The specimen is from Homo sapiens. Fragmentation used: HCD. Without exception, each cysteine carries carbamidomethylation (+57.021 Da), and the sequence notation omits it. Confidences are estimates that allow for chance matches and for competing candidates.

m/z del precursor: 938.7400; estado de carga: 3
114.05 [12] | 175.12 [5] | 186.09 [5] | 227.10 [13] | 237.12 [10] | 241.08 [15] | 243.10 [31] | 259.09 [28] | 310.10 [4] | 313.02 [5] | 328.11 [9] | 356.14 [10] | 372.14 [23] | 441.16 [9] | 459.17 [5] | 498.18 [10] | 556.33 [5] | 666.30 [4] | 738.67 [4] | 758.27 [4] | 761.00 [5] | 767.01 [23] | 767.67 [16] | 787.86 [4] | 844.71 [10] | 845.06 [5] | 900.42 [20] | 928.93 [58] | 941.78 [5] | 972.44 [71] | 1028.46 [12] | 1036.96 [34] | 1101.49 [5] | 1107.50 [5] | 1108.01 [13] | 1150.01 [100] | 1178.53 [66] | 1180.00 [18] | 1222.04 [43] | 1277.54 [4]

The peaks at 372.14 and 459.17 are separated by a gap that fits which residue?
The residue matching the gap of 87.03 is serine (S), residue mass 87.03.

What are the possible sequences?
* [Acetyl]-AEESGPEESGPEELGAEEEMEAGRPR: 99%

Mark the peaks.
  114.05 b1
  175.12 y1
  227.10 internal PE
  241.08 internal EE-H2O
  243.10 b2
  259.09 internal EE
  356.14 internal PEE
  372.14 b3
  441.16 b4-H2O
  459.17 b4
  498.18 b5-H2O
  556.33 y5
  666.30 y12^2
  900.42 y16^2
  928.93 y17^2
  972.44 y18^2
  1028.46 y19-NH3^2
  1036.96 y19^2
  1101.49 y20^2
  1150.01 y21^2
  1178.53 y22^2
  1222.04 y23^2
  1277.54 y24-H2O^2

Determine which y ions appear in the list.
y1, y5, y12, y16, y17, y18, y19, y20, y21, y22 and y23.

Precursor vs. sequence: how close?
The error is +1.7 ppm relative to the theoretical m/z of 938.7384.

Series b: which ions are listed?
b1, b2, b3 and b4.